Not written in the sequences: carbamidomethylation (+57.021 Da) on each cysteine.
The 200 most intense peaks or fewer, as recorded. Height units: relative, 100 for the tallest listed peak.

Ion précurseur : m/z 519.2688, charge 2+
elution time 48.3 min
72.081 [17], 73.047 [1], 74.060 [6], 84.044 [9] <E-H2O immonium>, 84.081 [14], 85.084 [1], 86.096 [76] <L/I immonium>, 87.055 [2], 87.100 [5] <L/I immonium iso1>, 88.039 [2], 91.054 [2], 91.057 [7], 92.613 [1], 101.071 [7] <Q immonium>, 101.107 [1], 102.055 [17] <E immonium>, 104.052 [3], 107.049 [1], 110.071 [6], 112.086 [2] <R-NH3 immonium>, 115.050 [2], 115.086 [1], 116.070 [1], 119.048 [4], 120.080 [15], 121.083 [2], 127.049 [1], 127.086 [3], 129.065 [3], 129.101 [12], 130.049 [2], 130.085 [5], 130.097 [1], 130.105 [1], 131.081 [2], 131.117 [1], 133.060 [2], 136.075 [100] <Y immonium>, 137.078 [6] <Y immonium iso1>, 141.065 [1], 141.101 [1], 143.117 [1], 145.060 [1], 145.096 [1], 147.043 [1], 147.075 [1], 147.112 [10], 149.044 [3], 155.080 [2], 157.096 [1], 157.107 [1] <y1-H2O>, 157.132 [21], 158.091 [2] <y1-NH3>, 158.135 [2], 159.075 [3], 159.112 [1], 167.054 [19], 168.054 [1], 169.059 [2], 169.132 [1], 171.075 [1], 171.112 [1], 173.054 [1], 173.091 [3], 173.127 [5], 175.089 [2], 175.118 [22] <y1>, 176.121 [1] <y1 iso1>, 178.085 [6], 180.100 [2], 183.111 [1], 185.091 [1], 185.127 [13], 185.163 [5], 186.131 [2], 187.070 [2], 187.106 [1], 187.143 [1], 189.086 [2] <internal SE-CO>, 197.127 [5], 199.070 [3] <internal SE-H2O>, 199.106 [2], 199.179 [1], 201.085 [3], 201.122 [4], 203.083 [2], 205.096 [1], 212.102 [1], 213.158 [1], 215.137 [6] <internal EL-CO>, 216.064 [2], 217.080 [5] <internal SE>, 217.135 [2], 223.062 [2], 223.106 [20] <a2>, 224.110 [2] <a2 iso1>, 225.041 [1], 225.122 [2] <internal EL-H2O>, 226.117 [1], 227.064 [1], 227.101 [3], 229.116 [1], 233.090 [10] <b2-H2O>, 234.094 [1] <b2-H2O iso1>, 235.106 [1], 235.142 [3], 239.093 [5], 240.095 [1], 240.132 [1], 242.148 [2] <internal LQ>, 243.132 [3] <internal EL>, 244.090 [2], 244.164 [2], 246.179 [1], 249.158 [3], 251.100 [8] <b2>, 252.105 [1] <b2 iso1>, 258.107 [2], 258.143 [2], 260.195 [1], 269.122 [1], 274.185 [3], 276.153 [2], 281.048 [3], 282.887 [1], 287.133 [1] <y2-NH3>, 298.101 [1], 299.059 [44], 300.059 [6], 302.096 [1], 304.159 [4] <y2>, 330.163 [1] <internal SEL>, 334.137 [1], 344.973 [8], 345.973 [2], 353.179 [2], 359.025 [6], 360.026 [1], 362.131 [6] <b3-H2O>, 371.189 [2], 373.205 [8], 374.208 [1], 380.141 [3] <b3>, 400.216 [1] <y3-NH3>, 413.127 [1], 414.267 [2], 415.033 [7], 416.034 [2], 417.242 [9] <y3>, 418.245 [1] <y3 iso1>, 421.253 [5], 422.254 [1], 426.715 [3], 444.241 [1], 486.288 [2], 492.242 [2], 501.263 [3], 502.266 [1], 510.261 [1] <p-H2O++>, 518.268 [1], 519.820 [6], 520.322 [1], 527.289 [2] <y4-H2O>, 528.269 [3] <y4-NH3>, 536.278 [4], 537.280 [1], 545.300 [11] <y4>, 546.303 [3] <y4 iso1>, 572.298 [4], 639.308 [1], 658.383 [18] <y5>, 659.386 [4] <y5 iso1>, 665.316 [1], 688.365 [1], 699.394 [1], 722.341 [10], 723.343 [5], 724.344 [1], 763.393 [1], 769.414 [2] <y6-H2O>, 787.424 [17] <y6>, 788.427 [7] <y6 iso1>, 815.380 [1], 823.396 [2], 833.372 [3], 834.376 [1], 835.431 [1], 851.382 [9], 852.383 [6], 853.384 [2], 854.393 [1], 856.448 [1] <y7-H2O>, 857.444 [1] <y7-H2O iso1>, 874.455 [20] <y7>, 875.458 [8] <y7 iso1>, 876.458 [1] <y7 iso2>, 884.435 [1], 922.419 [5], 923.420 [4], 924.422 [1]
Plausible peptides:
1. YSELQLER (0.99)
PTMs: none | Formula: C45H72N12O16 | Theoretical neutral mass: 1036.5189 Da | Error: +4.0 ppm | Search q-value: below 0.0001 | Protein's organism: Sparus aurata | Precursor neutral mass: 1036.523 Da
Probably mixed in: LAEGEDFVR (2+), giving 185.127 = b2, 274.185 = y2, 371.189 = b4, 421.253 = y3, 536.278 = y4, 665.316 = y5, 722.341 = y6, 851.382 = y7, 922.419 = y8

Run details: Origin (species): Sparus aurata. Proteins were digested with trypsin. Which instrument? Q Exactive.